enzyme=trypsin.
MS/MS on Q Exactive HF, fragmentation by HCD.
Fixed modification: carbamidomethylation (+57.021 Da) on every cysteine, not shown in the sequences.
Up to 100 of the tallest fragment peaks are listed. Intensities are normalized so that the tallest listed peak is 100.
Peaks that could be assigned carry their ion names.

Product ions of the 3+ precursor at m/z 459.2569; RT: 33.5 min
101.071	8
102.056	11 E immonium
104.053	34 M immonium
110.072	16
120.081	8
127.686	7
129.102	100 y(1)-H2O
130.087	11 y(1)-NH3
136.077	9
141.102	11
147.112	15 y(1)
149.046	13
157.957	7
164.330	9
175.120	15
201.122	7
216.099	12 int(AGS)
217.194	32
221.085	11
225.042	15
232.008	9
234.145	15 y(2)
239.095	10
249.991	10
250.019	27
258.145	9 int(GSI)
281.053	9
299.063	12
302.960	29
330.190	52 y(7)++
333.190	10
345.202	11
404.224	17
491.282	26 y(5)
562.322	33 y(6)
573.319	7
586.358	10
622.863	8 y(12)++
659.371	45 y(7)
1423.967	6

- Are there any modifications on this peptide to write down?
  Modifications to report: none.

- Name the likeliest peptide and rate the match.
  MKKELSPAGSISK
Conf.: 99%

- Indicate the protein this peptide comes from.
  Poly(A)-specific ribonuclease PARN (PARN, O95453), residues 614 to 626.

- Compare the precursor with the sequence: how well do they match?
  Theoretical m/z 459.2586; mass error -3.8 ppm.

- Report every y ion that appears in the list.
  y1, y2, y5, y6, y7 and y12.

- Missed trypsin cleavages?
  Missed sites: 2, after K2 and K3.